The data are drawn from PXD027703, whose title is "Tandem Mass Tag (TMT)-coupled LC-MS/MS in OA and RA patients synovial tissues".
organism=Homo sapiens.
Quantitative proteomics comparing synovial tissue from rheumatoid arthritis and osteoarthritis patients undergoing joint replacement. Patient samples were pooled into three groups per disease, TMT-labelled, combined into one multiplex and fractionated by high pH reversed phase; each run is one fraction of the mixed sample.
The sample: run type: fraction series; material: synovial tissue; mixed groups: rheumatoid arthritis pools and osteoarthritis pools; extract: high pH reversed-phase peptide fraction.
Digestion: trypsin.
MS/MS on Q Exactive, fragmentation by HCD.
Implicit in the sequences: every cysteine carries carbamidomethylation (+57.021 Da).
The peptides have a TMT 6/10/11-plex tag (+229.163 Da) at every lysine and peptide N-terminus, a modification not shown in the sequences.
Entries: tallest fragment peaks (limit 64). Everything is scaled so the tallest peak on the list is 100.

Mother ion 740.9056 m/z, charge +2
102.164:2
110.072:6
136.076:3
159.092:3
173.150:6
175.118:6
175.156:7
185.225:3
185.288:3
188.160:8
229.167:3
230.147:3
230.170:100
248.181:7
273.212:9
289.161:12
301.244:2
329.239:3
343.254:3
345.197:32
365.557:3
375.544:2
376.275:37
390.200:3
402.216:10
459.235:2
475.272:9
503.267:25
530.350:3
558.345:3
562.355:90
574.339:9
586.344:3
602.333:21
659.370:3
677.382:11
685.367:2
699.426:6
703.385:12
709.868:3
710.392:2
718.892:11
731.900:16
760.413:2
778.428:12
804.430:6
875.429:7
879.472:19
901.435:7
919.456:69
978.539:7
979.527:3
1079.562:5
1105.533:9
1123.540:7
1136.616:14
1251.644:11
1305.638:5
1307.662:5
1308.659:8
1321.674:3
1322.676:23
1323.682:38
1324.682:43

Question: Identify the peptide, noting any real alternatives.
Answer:
  DGTVTTDWK | 0.99

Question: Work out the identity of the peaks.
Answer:
159.092 immonium W
230.170 intact tag
345.197 b(1)
376.275 y(1)
402.216 b(2)
475.272 a(3)
503.267 b(3)
562.355 y(2)
574.339 a(4)
602.333 b(4)
659.370 y(3)-18
677.382 y(3)
685.367 b(5)-18
703.385 b(5)
731.900 prec-18^2
760.413 y(4)-18
778.428 y(4)
804.430 b(6)
879.472 y(5)
901.435 b(7)-18
919.456 b(7)
978.539 y(6)
1105.533 b(8)
1136.616 y(8)

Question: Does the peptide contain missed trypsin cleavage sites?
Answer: No missed cleavages.